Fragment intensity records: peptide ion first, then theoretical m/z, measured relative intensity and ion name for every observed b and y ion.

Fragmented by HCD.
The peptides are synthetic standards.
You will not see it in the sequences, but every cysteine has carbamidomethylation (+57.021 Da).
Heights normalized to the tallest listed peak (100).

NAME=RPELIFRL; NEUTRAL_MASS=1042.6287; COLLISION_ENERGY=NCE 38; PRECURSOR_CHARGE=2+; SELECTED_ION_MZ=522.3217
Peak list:
132.102 : 43 y1+,
254.161 : 23 b2+,
288.203 : 9 y2+,
383.204 : 34 b3+,
435.271 : 20 y3+,
444.271 : 11 y7++,
456.774 : 57 b7++,
496.288 : 62 b4+,
548.355 : 51 y4+,
609.372 : 95 b5+,
661.440 : 46 y5+,
756.440 : 60 b6+,
790.482 : 30 y6+,
887.535 : 100 y7+

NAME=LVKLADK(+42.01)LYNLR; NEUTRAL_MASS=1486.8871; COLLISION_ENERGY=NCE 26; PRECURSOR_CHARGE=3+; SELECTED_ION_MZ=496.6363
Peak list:
175.119 : 4 y1+,
213.160 : 9 b2+,
283.158 : 8 y4++,
288.203 : 5 y2+,
339.700 : 4 y5++,
341.255 : 1 b3+,
402.246 : 26 y3+,
405.758 : 13 b7++,
424.753 : 4 y6++,
454.339 : 3 b4+,
462.300 : 2 b8++,
482.267 : 2 y7++,
525.376 : 4 b5+,
565.309 : 100 y4+,
574.327 : 1 y9++,
638.375 : 77 y10++,
640.403 : 6 b6+,
678.393 : 33 y5+,
687.909 : 30 y11++,
810.508 : 26 b7+,
848.499 : 4 y6+,
923.592 : 6 b8+,
963.526 : 2 y7+,
1034.563 : 4 y8+,
1147.647 : 4 y9+

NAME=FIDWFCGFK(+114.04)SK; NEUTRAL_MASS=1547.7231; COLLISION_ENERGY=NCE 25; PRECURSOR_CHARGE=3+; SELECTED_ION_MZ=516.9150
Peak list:
147.113 : 6 y1+,
234.145 : 16 y2+,
261.160 : 29 b2+,
312.179 : 6 y4++,
340.690 : 6 y5++,
376.187 : 14 b3+,
420.705 : 23 y6++,
476.283 : 36 y3+,
494.239 : 22 y7++,
562.266 : 12 b4+,
587.279 : 13 y8++,
623.351 : 25 y4+,
644.793 : 78 y9++,
680.373 : 100 y5+,
701.335 : 17 y10++,
709.334 : 17 b5+,
840.403 : 54 y6+,
869.365 : 2 b6+,
926.387 : 6 b7+,
987.472 : 32 y7+

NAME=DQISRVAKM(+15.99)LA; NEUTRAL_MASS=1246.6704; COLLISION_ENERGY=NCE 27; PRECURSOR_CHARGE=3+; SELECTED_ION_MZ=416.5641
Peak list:
203.139 : 4 y2+,
244.093 : 31 b2+,
350.174 : 3 y3+,
357.177 : 1 b3+,
402.742 : 4 y7++,
446.258 : 56 y8++,
478.269 : 4 y4+,
502.800 : 100 y9++,
523.277 : 1 b9++,
549.307 : 5 y5+,
566.829 : 3 y10++,
600.310 : 1 b5+,
648.375 : 1 y6+

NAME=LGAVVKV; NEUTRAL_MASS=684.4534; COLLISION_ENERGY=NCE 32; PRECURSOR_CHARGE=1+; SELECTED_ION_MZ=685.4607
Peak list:
171.113 : 11 b2+,
242.150 : 53 b3+,
246.181 : 62 y2+,
341.218 : 100 b4+,
345.250 : 35 y3+,
440.287 : 27 b5+,
444.318 : 4 y4+,
515.355 : 2 y5+,
568.382 : 6 b6+,
572.377 : 2 y6+

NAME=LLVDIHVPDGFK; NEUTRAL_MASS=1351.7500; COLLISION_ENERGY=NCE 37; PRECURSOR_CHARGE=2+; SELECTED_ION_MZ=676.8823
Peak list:
147.113 : 17 y1+,
227.175 : 43 b2+,
294.181 : 5 y2+,
326.244 : 2 b3+,
351.203 : 29 y3+,
400.208 : 9 y7++,
441.271 : 11 b4+,
456.751 : 4 y8++,
466.230 : 8 y4+,
514.264 : 3 y9++,
554.355 : 2 b5+,
563.282 : 100 y5+,
563.798 : 3 y10++,
620.340 : 2 y11++,
662.351 : 23 y6+,
691.414 : 9 b6+,
790.482 : 4 b7+,
799.410 : 13 y7+,
912.494 : 5 y8+,
1027.521 : 7 y9+,
1126.589 : 5 y10+

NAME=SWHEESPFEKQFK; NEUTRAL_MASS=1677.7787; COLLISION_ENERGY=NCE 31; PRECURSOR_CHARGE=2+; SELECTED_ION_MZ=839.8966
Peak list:
294.181 : 22 y2+,
411.178 : 45 b3+,
422.240 : 13 y3+,
540.220 : 21 b4+,
550.335 : 16 y4+,
669.263 : 23 b5+,
693.310 : 5 b11++,
703.341 : 100 y11++,
756.295 : 13 b6+,
796.381 : 6 y12++,
923.499 : 29 y7+,
1010.531 : 24 y8+,
1139.573 : 31 y9+,
1268.616 : 27 y10+

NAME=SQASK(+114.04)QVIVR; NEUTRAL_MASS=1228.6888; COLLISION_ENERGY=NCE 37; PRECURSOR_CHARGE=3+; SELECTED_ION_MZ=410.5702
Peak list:
175.119 : 63 y1+,
194.139 : 1 y3++,
216.098 : 51 b2+,
274.187 : 47 y2+,
287.135 : 11 b3+,
308.656 : 1 b5++,
374.167 : 4 b4+,
387.271 : 100 y3+,
428.772 : 2 y6++,
486.340 : 78 y4+,
614.398 : 58 y5+,
856.536 : 4 y6+,
943.568 : 2 y7+

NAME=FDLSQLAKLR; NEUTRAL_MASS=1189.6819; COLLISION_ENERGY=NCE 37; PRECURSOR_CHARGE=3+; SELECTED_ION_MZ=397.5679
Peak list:
175.119 : 48 y1+,
244.171 : 4 y4++,
263.103 : 17 b2+,
288.203 : 25 y2+,
300.713 : 6 y5++,
364.742 : 3 y6++,
408.259 : 14 y7++,
416.298 : 34 y3+,
464.801 : 3 y8++,
487.335 : 100 y4+,
600.419 : 89 y5+,
728.478 : 28 y6+,
815.510 : 58 y7+

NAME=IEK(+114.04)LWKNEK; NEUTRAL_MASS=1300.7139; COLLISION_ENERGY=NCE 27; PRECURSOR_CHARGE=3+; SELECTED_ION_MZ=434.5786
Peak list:
147.113 : 11 y1+,
243.134 : 15 b2+,
276.155 : 4 y2+,
352.690 : 6 y5++,
390.198 : 11 y3+,
409.232 : 3 y6++,
485.272 : 7 b3+,
518.293 : 18 y4+,
530.301 : 62 y7++,
594.822 : 100 y8++,
704.373 : 22 y5+,
784.435 : 2 b5+,
817.457 : 17 y6+

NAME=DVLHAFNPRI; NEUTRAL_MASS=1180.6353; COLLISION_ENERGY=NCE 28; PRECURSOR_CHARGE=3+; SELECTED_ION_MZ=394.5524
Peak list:
132.102 : 3 y1+,
193.132 : 18 y3++,
215.103 : 18 b2+,
233.126 : 25 b4++,
250.153 : 32 y4++,
288.203 : 5 y2+,
328.187 : 12 b3+,
385.256 : 83 y3+,
427.735 : 100 y7++,
465.246 : 10 b4+,
484.277 : 55 y8++,
499.299 : 75 y4+,
533.811 : 3 y9++,
536.283 : 12 b5+,
646.367 : 28 y5+,
683.351 : 7 b6+,
717.404 : 92 y6+,
854.463 : 3 y7+

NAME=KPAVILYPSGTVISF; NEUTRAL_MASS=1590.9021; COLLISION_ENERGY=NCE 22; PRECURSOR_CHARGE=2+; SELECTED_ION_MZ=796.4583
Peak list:
166.086 : 8 y1+,
226.155 : 2 b2+,
253.118 : 66 y2+,
366.202 : 32 y3+,
396.261 : 14 b4+,
465.271 : 4 y4+,
509.345 : 12 b5+,
564.327 : 23 b11++,
613.861 : 100 b12++,
622.429 : 23 b6+,
670.403 : 90 b13++,
713.919 : 70 b14++,
785.492 : 59 b7+,
807.425 : 38 y8+,
882.545 : 1 b8+,
969.577 : 3 b9+,
970.488 : 11 y9+,
1026.598 : 2 b10+,
1083.572 : 3 y10+,
1127.646 : 16 b11+,
1196.656 : 3 y11+,
1226.714 : 61 b12+,
1339.798 : 30 b13+